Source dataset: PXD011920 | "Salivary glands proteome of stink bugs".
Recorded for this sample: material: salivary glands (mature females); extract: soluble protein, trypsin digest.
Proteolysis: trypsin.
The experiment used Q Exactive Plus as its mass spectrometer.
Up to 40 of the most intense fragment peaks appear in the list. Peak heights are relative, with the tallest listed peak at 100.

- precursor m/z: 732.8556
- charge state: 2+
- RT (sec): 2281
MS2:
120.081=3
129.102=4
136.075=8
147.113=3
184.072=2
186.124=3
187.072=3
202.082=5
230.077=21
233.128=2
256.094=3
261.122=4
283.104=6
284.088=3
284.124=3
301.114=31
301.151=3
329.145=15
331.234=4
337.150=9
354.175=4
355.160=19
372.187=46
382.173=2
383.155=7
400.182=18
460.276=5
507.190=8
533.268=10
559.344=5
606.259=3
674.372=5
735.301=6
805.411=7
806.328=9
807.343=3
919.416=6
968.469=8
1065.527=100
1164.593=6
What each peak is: 1065.53: y9; 372.19: a4; 301.11: b3; 230.08: N[+0.9840]N internal; 400.18: b4; 329.15: N[+0.9840]NV internal; 533.27: y9²⁺; 968.47: y8; 136.08: immonium Y; 507.19: PYMD internal; 805.41: y7; 383.16: b4-NH3; 1164.59: y10; 735.30: PYMDVE internal; 283.10: b3-H2O; 559.34: y5; 460.28: y4; 202.08: N[+0.9840]N-CO internal; 674.37: y6; 129.10: y1-H2O; 261.12: PY internal; 331.23: y3; 284.09: b3-NH3; 147.11: y1; 187.07: b2; 606.26: PYMDV internal; 382.17: b4-H2O; 233.13: PY-CO internal
Proposed sequence: AN[+0.9840]NVPYMDVEALK
Match confidence: confident, 98%
Modifications: deamidation on N2
Calculated monoisotopic mass: 1463.6966 Da
Explained intensity: 83%
Bonds covered: 10 of 12
Observed mass: 1463.697 Da
Order not fixed by the main ion series: A1-N2, A11-L12